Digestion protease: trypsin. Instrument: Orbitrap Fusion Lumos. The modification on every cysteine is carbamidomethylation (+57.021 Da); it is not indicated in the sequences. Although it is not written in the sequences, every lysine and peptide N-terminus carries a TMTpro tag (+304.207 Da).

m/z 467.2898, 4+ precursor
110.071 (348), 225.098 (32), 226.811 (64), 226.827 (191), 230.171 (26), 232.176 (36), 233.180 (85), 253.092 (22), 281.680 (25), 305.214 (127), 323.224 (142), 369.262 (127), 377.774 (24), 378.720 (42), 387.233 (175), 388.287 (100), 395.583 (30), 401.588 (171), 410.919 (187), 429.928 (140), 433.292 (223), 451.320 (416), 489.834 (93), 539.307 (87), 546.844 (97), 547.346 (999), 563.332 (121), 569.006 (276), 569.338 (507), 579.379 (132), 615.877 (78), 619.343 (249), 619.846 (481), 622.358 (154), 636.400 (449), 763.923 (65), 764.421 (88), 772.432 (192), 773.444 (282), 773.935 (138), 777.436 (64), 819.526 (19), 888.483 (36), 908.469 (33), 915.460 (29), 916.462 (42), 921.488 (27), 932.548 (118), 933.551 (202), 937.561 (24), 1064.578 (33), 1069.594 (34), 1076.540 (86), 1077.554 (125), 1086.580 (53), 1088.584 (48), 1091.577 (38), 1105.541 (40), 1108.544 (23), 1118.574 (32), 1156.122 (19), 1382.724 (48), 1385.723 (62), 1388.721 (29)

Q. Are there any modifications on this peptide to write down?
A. Modifications to report: none.

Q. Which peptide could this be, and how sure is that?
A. {"KQLDHGQK": 0.99}

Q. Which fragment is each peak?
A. 110.071 (Imm-H), 225.098 (internal DH-CO), 253.092 (internal DH), 281.680 (y2-NH3²⁺), 305.214 (intact tag), 369.262 (b1²⁺), 378.720 (y4-NH3²⁺), 387.233 (y4²⁺), 410.919 (b5³⁺), 429.928 (b6³⁺), 433.292 (b2²⁺), 451.320 (y1), 489.834 (b3²⁺), 547.346 (b4²⁺), 579.379 (y2), 615.877 (b5²⁺), 636.400 (y3), 888.483 (y5)

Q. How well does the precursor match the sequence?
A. The mass error is -0.2 ppm, as the calculated m/z is 467.2899.